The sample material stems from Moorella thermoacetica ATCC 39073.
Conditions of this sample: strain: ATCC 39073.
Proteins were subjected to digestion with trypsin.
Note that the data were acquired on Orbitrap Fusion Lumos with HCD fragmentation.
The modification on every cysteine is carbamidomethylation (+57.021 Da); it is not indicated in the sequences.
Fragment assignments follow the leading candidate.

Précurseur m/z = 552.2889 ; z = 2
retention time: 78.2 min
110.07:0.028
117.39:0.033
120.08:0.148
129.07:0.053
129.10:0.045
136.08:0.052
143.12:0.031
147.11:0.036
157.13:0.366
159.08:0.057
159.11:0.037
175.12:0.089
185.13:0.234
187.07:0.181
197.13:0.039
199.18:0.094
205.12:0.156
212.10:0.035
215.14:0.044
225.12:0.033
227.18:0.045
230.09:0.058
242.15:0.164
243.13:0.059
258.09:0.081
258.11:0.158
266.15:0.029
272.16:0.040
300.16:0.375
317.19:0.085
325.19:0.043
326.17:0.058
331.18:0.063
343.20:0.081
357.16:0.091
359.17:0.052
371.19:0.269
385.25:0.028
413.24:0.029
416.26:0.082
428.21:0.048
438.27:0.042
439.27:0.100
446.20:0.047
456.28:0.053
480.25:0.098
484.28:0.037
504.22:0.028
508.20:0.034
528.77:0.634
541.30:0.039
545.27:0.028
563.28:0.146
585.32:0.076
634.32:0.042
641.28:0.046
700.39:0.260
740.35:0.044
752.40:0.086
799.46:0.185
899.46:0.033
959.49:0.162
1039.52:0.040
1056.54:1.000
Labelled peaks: 205.12 -> y2, 563.28 -> y6, 634.32 -> y7, 242.15 -> b2, 371.19 -> b3, 541.30 -> b5, 752.40 -> b8, 899.46 -> b9, 545.27 -> y6-H2O, 225.12 -> b2-NH3, 343.20 -> a3, 120.08 -> Imm-F
Best hit: IQEVAPGGFSV
Posterior probability: 0.99
Modifications: none; Chemical formula: C50H78N12O16; Calculated monoisotopic mass: 1102.5659 Da; Mass error: -2.4 ppm; Matched intensity: 18%; Bond coverage: 6 of 10; Protein's organism: Moorella thermoacetica; Precursor neutral mass: 1102.563 Da
Likely also present: IAGELLPCVFHVAAR (3+), giving 175.12 -> y1, 185.13 -> b2, 317.19 -> y3, 416.26 -> y4, 484.28 -> b5, 700.39 -> y6, 799.46 -> y7, 959.49 -> y8, 1056.54 -> y9